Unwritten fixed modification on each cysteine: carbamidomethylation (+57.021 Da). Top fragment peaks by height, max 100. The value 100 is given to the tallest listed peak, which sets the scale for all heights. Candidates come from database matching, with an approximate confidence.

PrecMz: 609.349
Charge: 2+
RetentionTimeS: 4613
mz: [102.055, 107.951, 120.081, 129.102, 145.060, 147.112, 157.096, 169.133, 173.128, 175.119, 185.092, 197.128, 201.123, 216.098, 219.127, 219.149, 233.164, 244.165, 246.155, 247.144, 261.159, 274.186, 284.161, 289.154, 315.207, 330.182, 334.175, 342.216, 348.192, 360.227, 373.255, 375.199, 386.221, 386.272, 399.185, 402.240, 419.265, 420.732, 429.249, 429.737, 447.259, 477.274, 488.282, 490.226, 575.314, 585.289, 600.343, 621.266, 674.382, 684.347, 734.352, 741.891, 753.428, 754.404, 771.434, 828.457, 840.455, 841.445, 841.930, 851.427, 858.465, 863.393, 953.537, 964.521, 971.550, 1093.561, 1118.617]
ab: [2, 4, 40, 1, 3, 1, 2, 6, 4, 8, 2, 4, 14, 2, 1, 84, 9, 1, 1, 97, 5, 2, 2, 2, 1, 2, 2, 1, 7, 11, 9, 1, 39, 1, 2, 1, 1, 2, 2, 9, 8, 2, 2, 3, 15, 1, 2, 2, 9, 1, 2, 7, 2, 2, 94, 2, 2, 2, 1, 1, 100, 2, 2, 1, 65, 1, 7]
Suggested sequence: VFISPVSDVVR (very high)
Elemental formula: C56H92N14O16
Calculated mass: 1216.6816 Da
Precursor neutral mass: 1216.683 Da
Peak identities:
175.119: y1
274.186: y2
373.255: y3
488.282: y4
575.314: y5
674.382: y6
771.434: y7
386.221: y7^2+
858.465: y8
429.737: y8^2+
971.550: y9
1118.617: y10
247.144: b2
360.227: b3
447.259: b4
753.428: y7-H2O
754.404: y7-NH3
840.455: y8-H2O
841.445: y8-NH3
420.732: y8-H2O^2+
953.537: y9-H2O
477.274: y9-H2O^2+
342.216: b3-H2O
429.249: b4-H2O
219.149: a2
419.265: a4
600.343: prec-H2O^2+
157.096: int(SP-CO)
169.133: int(PV-CO)
173.128: int(IS-CO)
185.092: int(SP)
197.128: int(PV)
201.123: int(IS)
233.164: int(FI-CO)
261.159: int(FI)
284.161: int(SPV)
330.182: int(FIS-H2O)
348.192: int(FIS)
399.185: int(PVSD)
120.081: Imm-F
Probably co-isolated: SGAEPRPGVLELMDEAR, 3+, precursor 609.64. Ions: b2 145.060, b3 216.098, y2 246.155, y3 375.199, y4 490.226, y5 621.266, y6 734.352, y7 863.393, b10 964.521, b11 1093.561

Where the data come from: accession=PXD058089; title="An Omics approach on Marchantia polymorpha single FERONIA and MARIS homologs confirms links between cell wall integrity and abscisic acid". The sample originates from Marchantia polymorpha. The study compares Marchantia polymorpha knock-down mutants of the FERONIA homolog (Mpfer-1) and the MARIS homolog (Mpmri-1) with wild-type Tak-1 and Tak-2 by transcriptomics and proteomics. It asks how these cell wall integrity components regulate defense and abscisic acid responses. The sample: run type: fraction series; material: thallus with rhizoids; pooled conditions: Tak-1, Tak-2, Mpfer-1, Mpmri-1; extract: strong cation exchange fractionation; fraction: SCX fraction 8. Proteins were digested with trypsin. Instrument: Q Exactive Plus (fragmentation by HCD).